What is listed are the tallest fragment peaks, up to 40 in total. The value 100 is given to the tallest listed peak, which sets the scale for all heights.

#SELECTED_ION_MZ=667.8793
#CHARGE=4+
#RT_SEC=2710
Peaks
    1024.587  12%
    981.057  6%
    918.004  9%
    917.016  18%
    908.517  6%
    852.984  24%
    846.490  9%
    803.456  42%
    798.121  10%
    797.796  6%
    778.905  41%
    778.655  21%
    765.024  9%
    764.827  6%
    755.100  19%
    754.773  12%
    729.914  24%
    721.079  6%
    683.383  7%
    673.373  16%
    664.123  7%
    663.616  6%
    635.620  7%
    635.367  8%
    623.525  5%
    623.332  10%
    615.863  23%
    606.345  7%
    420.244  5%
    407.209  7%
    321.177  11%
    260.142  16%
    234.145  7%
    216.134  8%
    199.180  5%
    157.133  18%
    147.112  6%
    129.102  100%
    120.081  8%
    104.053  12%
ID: MKFTISKQVFLDGLRQVASVVSSK
Posterior probability: 99%
Also possible: none in contention
Chemical formula: C120H202N32O34S | Species: Akkermansia muciniphila | Neutral mass: 2667.488 Da | Stretches of unproven order: G13-A18, S19-V20
Assigned peaks:
ion	m/z
M immonium	104.053
F immonium	120.081
y1-H2O	129.102
y1	147.112
y2-H2O	216.134
y2	234.145
b2	260.142
y3	321.177
b3	407.209
y4	420.244
y6	606.345
y12^2	615.863
parent-NH3^4	663.616
y13^2	673.373
y19^3	683.383
y20^3	721.079
y14^2	729.914
y21^3	754.773
y21^3 13C	755.100
y15^2	803.456
y23^3	846.490
y16^2	852.984
y17-NH3^2	908.517
y17^2	917.016
y18^2	981.057
y19^2	1024.587

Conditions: organism=Akkermansia muciniphila ATCC BAA-835. Conditions of this sample: strain: MucT (ATCC BAA-835); material: cells; medium: basal medium; treatment: vehicle control; time: 12 h. The digesting enzyme was trypsin. How were the spectra acquired? On Orbitrap Exploris 480, using HCD.